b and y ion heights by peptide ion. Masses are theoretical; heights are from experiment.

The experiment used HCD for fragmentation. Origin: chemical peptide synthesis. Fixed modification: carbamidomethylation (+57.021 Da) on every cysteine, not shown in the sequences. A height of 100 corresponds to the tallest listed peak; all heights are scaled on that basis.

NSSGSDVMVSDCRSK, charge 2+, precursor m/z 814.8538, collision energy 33
202.082 41 b2
548.195 19 b6
550.277 65 y4
647.263 15 b7
665.304 9 y5
670.800 15 y12^2+
714.316 25 y13^2+
752.336 95 y6
757.832 20 y14^2+
851.404 69 y7
982.444 100 y8
1081.513 36 y9
1196.540 34 y10
1283.572 18 y11
1340.593 33 y12
1427.625 25 y13

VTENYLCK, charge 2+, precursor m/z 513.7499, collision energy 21
147.113 14 y1
201.123 67 b2
307.143 15 y2
330.166 2 b3
413.692 6 y6^2+
420.228 11 y3
444.209 5 b4
464.216 29 y7^2+
583.291 12 y4
607.272 6 b5
697.334 28 y5
720.356 4 b6
826.376 100 y6
880.387 3 b7
927.424 57 y7

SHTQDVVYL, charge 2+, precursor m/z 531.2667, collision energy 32
132.102 26 y1
225.098 15 b2
285.119 2 b5^2+
295.165 74 y2
326.146 11 b3
334.654 4 b6^2+
454.204 6 b4
569.231 49 b5
668.300 100 b6
767.368 70 b7
930.432 8 b8